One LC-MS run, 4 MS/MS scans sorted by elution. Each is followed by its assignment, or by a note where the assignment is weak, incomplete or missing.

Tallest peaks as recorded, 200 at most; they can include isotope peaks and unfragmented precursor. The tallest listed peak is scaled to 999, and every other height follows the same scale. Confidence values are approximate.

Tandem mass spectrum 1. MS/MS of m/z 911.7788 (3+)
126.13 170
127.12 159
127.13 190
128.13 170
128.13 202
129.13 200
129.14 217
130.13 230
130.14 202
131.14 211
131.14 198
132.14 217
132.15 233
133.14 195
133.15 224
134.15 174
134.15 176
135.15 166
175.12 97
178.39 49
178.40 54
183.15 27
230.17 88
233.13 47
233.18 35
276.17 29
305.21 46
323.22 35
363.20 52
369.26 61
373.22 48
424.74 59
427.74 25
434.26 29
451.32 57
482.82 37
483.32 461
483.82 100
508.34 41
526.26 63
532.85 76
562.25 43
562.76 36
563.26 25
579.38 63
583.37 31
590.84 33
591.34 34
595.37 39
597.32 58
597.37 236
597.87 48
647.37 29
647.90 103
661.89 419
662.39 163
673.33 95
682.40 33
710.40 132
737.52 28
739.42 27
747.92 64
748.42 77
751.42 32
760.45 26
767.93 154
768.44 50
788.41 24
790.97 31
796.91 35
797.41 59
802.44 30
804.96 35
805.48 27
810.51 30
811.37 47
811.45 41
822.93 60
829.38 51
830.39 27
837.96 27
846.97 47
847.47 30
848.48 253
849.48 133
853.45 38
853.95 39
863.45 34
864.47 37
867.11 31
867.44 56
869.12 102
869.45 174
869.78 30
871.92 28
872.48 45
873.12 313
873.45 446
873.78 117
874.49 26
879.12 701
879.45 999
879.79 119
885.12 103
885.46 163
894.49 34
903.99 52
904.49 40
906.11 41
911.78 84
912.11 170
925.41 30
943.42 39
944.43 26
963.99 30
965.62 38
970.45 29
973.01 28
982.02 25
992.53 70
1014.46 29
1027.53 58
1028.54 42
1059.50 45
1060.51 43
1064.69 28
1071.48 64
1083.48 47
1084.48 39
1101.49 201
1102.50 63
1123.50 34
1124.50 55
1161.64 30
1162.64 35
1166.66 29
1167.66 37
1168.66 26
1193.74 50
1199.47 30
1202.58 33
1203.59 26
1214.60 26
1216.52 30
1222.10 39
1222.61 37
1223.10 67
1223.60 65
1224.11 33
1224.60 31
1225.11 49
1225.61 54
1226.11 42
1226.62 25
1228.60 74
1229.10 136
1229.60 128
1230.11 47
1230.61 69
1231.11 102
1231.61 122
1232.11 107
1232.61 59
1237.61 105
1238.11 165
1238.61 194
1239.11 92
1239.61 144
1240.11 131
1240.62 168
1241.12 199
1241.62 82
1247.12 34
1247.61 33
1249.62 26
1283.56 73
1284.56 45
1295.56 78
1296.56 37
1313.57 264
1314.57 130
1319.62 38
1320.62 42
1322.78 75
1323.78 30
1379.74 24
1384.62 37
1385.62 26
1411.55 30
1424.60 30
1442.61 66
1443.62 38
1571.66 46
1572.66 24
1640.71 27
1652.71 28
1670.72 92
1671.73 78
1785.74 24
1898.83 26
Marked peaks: 175.12 y1 +R, 276.17 y2 +T, 363.20 y3 +S, 526.26 y4 +Y, 673.33 y5 +F, 1199.47 y10, 1411.55 y12 +PD, 737.52 b1 +[TMTpro]-K[TMTpro], 369.26 b1^2, 965.62 b3 +LD, 483.32 b3^2, 1064.69 b4 +V, 532.85 b4^2, 1193.74 b5 +E, 597.37 b5^2, 1322.78 b6 +E, 661.89 b6^2, 767.93 b8^2 +PD, 811.45 b9^2 +S, 846.97 b10^2 +A, 903.99 b11^2 +N, 829.38 y7-H3PO4, 943.42 y8-H3PO4, 1014.46 y9-H3PO4, 1101.49 y10-H3PO4, 1216.52 y11-H3PO4, 1313.57 y12-H3PO4, 1442.61 y13-H3PO4, 1571.66 y14-H3PO4, 1670.72 y15-H3PO4, 1785.74 y16-H3PO4, 1898.83 y17-H3PO4, 802.44 b9-H2O^2, 837.96 b10-H2O^2, 982.02 b13-H3PO4^2, 879.12 parent-H3PO4^3, 906.11 parent-NH3^3, 911.78 parent^3, 305.21 cleaved tag, 126.13 tag reporter, 127.12 tag reporter, 127.13 tag reporter, 128.13 tag reporter, 128.13 tag reporter, 129.13 tag reporter, 129.14 tag reporter, 130.13 tag reporter, 130.14 tag reporter, 131.14 tag reporter, 131.14 tag reporter, 132.14 tag reporter, 132.15 tag reporter, 133.14 tag reporter, 133.15 tag reporter, 134.15 tag reporter, 134.15 tag reporter, 135.15 tag reporter, 483.82 b3^2 iso1, 597.87 b5^2 iso1, 662.39 b6^2 iso1, 768.44 b8^2 iso1, 830.39 y7-H3PO4 iso1, 847.47 b10^2 iso1, 879.45 parent-H3PO4^3 iso1, 879.79 parent-H3PO4^3 iso2, 904.49 b11^2 iso1, 912.11 parent^3 iso1, 944.43 y8-H3PO4 iso1, 1102.50 y10-H3PO4 iso1, 1314.57 y12-H3PO4 iso1, 1323.78 b6 iso1, 1443.62 y13-H3PO4 iso1, 1572.66 y14-H3PO4 iso1, 1671.73 y15-H3PO4 iso1
Top candidate: [TMTpro]-K[TMTpro]LDVEEPDSANSS[Phospho]FYSTR - 0.70; or [TMTpro]-K[TMTpro]LDVEEPDSANS[Phospho]SFYSTR - 0.30
Same sequence; the site is what is uncertain.

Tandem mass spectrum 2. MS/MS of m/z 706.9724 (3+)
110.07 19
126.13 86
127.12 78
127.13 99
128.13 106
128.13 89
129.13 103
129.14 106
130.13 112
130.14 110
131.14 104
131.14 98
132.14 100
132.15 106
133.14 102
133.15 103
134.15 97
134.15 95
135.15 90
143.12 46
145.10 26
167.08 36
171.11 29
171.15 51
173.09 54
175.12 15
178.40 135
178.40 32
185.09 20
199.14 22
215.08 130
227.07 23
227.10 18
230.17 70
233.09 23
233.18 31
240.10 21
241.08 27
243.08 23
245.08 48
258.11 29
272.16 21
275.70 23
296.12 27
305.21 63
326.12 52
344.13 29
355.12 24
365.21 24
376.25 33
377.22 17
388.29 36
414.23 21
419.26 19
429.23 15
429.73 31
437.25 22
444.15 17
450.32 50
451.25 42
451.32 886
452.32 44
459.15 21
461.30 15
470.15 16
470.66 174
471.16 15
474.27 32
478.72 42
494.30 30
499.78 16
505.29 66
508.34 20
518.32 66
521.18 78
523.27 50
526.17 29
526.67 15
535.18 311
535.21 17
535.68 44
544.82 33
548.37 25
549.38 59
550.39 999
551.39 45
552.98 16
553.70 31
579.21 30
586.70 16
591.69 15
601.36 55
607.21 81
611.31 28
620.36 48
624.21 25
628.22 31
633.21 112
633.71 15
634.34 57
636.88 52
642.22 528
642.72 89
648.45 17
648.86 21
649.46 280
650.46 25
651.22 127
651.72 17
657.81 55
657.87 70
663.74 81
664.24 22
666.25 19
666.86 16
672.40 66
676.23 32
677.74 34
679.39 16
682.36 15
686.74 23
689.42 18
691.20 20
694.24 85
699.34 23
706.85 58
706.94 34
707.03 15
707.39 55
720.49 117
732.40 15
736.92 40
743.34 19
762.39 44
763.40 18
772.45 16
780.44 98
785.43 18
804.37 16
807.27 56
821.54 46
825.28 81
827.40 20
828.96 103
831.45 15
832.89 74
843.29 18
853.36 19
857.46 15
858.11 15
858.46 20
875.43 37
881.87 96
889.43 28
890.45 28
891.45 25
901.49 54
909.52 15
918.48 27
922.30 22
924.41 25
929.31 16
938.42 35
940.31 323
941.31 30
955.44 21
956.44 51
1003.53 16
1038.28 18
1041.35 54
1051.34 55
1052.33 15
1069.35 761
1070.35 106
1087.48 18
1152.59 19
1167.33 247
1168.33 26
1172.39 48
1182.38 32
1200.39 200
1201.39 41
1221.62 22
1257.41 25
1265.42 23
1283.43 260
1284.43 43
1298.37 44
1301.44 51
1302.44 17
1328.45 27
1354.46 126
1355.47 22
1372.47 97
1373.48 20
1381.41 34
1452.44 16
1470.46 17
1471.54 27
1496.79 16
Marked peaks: 451.32 y1 +K[TMTpro], 550.39 y2 +V, 275.70 y2^2, 649.46 y3 +V, 720.49 y4 +A, 821.54 y5 +T, 1038.28 b8, 1167.33 b9 +E, 1298.37 b10 +M, 1470.46 b12 +TA, 889.43 y13-NH3^2, 227.07 b2-H3PO4, 355.12 b3-H3PO4, 470.15 b4-H3PO4, 607.21 b5-H3PO4, 694.24 b6-H3PO4, 825.28 b7-H3PO4, 940.31 b8-H3PO4, 470.66 b8-H3PO4^2, 1069.35 b9-H3PO4, 535.18 b9-H3PO4^2, 1200.39 b10-H3PO4, 1301.44 b11-H3PO4, 1381.41 b11-H2O, 651.22 b11-H3PO4^2, 691.20 b11-H2O^2, 1372.47 b12-H3PO4, 1452.44 b12-H2O, 686.74 b12-H3PO4^2, 1471.54 b13-H3PO4, 143.12 internal-AV-CO, 145.10 internal-TA-CO, 171.11 internal-AV, 171.15 internal-VV-CO, 173.09 internal-TA, 199.14 internal-VV, 215.08 internal-MT-H2O, 233.09 internal-MT, 245.08 internal-DE, 272.16 internal-TAV, 471.16 internal-DHSM, 110.07 imm. H, 305.21 cleaved tag, 126.13 tag reporter, 127.12 tag reporter, 127.13 tag reporter, 128.13 tag reporter, 128.13 tag reporter, 129.13 tag reporter, 129.14 tag reporter, 130.13 tag reporter, 130.14 tag reporter, 131.14 tag reporter, 131.14 tag reporter, 132.14 tag reporter, 132.15 tag reporter, 133.14 tag reporter, 133.15 tag reporter, 134.15 tag reporter, 134.15 tag reporter, 135.15 tag reporter, 452.32 y1 iso1, 535.68 b9-H3PO4^2 iso1, 551.39 y2 iso1, 650.46 y3 iso1, 651.72 b11-H3PO4^2 iso1, 941.31 b8-H3PO4 iso1, 1070.35 b9-H3PO4 iso1, 1168.33 b9 iso1, 1201.39 b10-H3PO4 iso1, 1302.44 b11-H3PO4 iso1, 1373.48 b12-H3PO4 iso1
Top candidate: [Acetyl]-S[Phospho]DQDHSMDEMTAVVK[TMTpro] - 0.70; or [Acetyl]-SDQDHS[Phospho]MDEMTAVVK[TMTpro] - 0.30
Same sequence; the site is what is uncertain.

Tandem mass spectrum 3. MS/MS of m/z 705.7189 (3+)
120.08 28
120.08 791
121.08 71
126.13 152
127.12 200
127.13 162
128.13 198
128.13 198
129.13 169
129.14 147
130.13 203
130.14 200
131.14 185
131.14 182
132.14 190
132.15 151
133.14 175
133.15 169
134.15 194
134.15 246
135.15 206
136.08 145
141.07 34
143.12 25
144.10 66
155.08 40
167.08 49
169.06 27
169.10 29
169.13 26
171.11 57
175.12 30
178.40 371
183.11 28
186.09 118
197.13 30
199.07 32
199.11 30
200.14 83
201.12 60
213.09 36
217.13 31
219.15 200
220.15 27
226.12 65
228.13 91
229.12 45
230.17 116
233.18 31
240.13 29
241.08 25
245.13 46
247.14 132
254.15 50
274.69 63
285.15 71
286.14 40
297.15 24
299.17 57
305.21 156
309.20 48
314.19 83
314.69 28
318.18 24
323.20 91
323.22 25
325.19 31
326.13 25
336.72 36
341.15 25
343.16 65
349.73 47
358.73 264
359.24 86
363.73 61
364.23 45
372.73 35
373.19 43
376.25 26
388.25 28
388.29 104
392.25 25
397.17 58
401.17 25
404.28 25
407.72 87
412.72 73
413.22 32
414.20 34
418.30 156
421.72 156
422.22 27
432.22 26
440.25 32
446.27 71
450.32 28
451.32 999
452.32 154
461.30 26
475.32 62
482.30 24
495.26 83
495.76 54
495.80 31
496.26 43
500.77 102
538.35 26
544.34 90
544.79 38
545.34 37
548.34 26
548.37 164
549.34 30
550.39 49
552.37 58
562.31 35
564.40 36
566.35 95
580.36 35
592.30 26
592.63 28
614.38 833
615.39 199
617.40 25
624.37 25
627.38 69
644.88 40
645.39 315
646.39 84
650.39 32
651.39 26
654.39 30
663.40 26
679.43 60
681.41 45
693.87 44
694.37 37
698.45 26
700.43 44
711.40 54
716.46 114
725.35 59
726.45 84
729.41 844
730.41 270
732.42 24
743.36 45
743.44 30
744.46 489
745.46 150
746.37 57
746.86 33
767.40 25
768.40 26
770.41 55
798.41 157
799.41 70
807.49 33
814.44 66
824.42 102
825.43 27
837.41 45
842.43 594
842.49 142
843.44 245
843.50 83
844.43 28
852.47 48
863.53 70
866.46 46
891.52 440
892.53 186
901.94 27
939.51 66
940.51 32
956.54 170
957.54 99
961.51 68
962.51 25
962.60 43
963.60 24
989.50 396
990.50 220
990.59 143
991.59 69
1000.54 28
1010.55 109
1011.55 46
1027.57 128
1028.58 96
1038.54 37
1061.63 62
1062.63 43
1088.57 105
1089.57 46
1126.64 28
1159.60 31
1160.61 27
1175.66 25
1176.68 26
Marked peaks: 451.32 y1 +K[TMTpro], 614.38 y2 +Y, 729.41 y3 +D, 842.49 y4 +L, 956.54 y5 +N, 1027.57 y6 +A, 1126.64 y7 +V, 418.30 b1 +[TMTpro]-L, 475.32 b2 +G, 743.36 b4 +S[Phospho]T, 842.43 b5 +V, 989.50 b6 +F, 1088.57 b7 +V, 1159.60 b8 +A, 711.40 y3-H2O, 939.51 y5-NH3, 1010.55 y6-NH3, 544.34 b3-H3PO4, 645.39 b4-H3PO4, 725.35 b4-H2O, 744.46 b5-H3PO4, 824.42 b5-H2O, 891.52 b6-H3PO4, 990.59 b7-H3PO4, 1061.63 b8-H3PO4, 1175.66 b9-H3PO4, 814.44 a5, 961.51 a6, 143.12 internal-VA-CO, 171.11 internal-VA, 183.11 internal-TV-H2O, 186.09 internal-AN, 200.14 internal-NL-CO, 201.12 internal-TV, 219.15 internal-VF-CO, 228.13 internal-NL, 229.12 internal-LD, 247.14 internal-VF, 285.15 internal-VAN, 299.17 internal-ANL, 318.18 internal-FVA, 343.16 internal-NLD, 414.20 internal-ANLD, 432.22 internal-FVAN, 120.08 imm. F, 136.08 imm. Y, 305.21 cleaved tag, 126.13 tag reporter, 127.12 tag reporter, 127.13 tag reporter, 128.13 tag reporter, 128.13 tag reporter, 129.13 tag reporter, 129.14 tag reporter, 130.13 tag reporter, 130.14 tag reporter, 131.14 tag reporter, 131.14 tag reporter, 132.14 tag reporter, 132.15 tag reporter, 133.14 tag reporter, 133.15 tag reporter, 134.15 tag reporter, 134.15 tag reporter, 135.15 tag reporter, 121.08 imm. F iso1, 220.15 internal-VF-CO iso1, 452.32 y1 iso1, 545.34 b3-H3PO4 iso1, 615.39 y2 iso1, 646.39 b4-H3PO4 iso1, 730.41 y3 iso1, 745.46 b5-H3PO4 iso1, 825.43 b5-H2O iso1, 843.44 b5 iso1, 843.50 y4 iso1, 844.43 b5 iso2, 892.53 b6-H3PO4 iso1, 940.51 y5-NH3 iso1, 957.54 y5 iso1, 962.51 a6 iso1, 990.50 b6 iso1, 991.59 b7-H3PO4 iso1, 1011.55 y6-NH3 iso1, 1028.58 y6 iso1, 1062.63 b8-H3PO4 iso1, 1089.57 b7 iso1, 1160.61 b8 iso1
Top candidate: [TMTpro]-LGS[Phospho]TVFVANLDYK[TMTpro] - 0.98
Molecular formula: C82[13C]14H154N17[15N]4O29P
Backbone bonds with an ion: 11 of 12
Order not shown by the fragments: S3-T4

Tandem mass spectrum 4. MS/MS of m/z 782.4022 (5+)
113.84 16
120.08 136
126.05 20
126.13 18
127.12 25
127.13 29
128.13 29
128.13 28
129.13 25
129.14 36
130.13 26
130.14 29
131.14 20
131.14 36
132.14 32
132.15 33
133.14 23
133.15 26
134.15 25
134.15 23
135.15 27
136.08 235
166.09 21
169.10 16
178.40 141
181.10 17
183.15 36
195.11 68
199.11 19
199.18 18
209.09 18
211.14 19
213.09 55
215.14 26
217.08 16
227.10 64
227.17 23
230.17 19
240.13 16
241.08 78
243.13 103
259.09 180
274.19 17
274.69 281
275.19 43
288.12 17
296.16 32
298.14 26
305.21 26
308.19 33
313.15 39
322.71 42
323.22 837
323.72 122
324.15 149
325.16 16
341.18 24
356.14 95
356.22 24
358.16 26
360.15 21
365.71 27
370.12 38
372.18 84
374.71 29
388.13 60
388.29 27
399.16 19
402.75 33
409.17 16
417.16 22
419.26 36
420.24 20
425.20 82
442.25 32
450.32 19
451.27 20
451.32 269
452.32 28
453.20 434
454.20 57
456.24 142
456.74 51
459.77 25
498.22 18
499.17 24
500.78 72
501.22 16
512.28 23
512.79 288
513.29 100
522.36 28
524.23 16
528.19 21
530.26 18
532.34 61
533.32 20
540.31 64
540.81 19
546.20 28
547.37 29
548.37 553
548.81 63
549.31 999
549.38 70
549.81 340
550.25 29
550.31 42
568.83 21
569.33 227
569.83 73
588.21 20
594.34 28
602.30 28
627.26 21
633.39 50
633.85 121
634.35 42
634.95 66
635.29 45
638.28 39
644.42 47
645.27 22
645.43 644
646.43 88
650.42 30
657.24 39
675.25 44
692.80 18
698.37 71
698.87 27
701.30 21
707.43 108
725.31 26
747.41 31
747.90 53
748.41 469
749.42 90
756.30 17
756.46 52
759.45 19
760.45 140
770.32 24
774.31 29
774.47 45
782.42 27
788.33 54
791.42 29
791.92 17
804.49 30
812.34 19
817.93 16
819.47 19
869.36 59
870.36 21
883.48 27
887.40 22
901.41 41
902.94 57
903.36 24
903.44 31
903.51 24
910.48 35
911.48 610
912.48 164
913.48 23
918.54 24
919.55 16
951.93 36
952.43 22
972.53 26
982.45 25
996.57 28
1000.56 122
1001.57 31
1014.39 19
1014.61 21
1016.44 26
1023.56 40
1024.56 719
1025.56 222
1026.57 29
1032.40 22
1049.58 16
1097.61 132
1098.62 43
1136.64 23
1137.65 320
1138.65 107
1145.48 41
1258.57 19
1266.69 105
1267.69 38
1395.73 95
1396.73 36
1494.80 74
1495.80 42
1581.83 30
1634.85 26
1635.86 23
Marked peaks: 451.32 y1 +K[TMTpro], 548.37 y2 +P, 274.69 y2^2, 645.43 y3 +P, 323.22 y3^2, 774.47 y4 +E, 903.51 y5 +E, 1000.56 y6 +P, 500.78 y6^2, 1097.61 y7 +P, 549.31 y7^2, 419.26 b1 +[TMTpro]-N, 532.34 b2 +I, 633.39 b3 +T, 748.41 b4 +D, 911.48 b5 +Y, 1024.56 b6 +L, 1137.65 b7 +I, 1266.69 b8 +E, 1395.73 b9 +E, 1494.80 b10 +V, 1581.83 b11 +S, 756.46 y4-H2O, 540.31 y7-H2O^2, 1634.85 b12-H2O, 883.48 a5, 996.57 a6, 169.10 internal-AP, 195.11 internal-PP, 199.11 internal-PE-CO, 199.18 internal-LI-CO, 209.09 internal-PE-H2O, 215.14 internal-IT, 217.08 internal-TD, 227.10 internal-PE, 227.17 internal-LI, 241.08 internal-EE-H2O, 243.13 internal-IE, 259.09 internal-EE, 288.12 internal-SAE, 324.15 internal-PPE, 356.14 internal-PEE, 356.22 internal-LIE, 358.16 internal-EEV, 370.12 internal-EEE-H2O, 372.18 internal-IEE, 388.13 internal-EEE, 417.16 internal-SAEE, 453.20 internal-PPEE, 501.22 internal-EEEL, 550.25 internal-PPEEP, 136.08 imm. Y, 305.21 cleaved tag, 126.13 tag reporter, 127.12 tag reporter, 127.13 tag reporter, 128.13 tag reporter, 128.13 tag reporter, 129.13 tag reporter, 129.14 tag reporter, 130.13 tag reporter, 130.14 tag reporter, 131.14 tag reporter, 131.14 tag reporter, 132.14 tag reporter, 132.15 tag reporter, 133.14 tag reporter, 133.15 tag reporter, 134.15 tag reporter, 134.15 tag reporter, 135.15 tag reporter, 275.19 y2^2 iso1, 323.72 y3^2 iso1, 325.16 internal-PPE iso1, 452.32 y1 iso1, 454.20 internal-PPEE iso1, 540.81 y7-H2O^2 iso1, 549.38 y2 iso1, 549.81 y7^2 iso1, 550.31 y7^2 iso2, 646.43 y3 iso1, 749.42 b4 iso1, 912.48 b5 iso1, 913.48 b5 iso2, 1001.57 y6 iso1, 1025.56 b6 iso1, 1026.57 b6 iso2, 1098.62 y7 iso1, 1138.65 b7 iso1, 1267.69 b8 iso1, 1396.73 b9 iso1, 1495.80 b10 iso1, 1635.86 b12-H2O iso1
Top candidate: [TMTpro]-NITDYLIEEVSAEEEELLGSSGGAPPEEPPK[TMTpro] - 0.99
Molecular formula: C159[13C]14H273N35[15N]4O62
Backbone bonds with an ion: 18 of 30
Order not shown by the fragments: A12-A24

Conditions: Organism of origin: Homo sapiens. Experimental condition: extract: phosphopeptide enrichment (Fe-NTA). Proteins were digested with trypsin. Note that the data were acquired on Orbitrap Fusion Lumos with HCD fragmentation.